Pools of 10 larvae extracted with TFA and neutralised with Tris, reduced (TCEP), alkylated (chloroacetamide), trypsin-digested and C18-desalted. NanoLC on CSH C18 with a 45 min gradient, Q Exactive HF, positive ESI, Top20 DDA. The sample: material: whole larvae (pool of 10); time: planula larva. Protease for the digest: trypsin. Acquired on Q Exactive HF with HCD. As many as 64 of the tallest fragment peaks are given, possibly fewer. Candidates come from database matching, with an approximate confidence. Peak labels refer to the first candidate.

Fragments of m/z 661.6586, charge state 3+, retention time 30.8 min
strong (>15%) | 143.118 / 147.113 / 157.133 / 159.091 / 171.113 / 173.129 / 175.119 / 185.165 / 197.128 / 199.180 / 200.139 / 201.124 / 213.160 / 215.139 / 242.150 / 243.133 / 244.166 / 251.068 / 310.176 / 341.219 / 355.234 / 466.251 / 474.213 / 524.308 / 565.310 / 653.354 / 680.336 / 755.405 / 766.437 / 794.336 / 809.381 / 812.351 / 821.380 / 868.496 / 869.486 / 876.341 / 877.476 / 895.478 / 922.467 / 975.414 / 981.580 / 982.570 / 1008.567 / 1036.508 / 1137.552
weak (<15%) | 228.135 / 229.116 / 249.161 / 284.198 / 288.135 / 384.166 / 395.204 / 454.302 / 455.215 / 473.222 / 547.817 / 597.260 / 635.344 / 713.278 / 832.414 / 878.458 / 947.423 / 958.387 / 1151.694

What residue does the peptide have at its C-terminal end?
The residue is lysine (K).

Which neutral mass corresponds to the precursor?
Result 1981.954 Da; calc: (m/z − 1.00728) × 3.

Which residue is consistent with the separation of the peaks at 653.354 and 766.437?
The match is leucine or isoleucine (L/I): gap 113.083, residue mass 113.084.

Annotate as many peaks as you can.
147.11: y1
310.18: y2
524.31: y4
653.35: y5
766.44: y6
895.48: y7
1008.57: y8
597.26: b6
812.35: b8
975.41: b9
635.34: y5-H2O
877.48: y7-H2O
878.46: y7-NH3
794.34: b8-H2O
958.39: b9-NH3
947.42: a9
473.22: internal EIET

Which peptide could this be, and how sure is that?
VGSTHDSQYIEIETLYK
Assignment confidence: 99%
Lower-ranked matches: n/a
Likely co-fragmented peptide: WTNLEDVAGYR, 2+, precursor 662.32. Ions: y1 175.12, b2 288.14, y3 395.20, y5 565.31, y6 680.34, y7 809.38, y8 922.47, y9 1036.51, y10 1137.55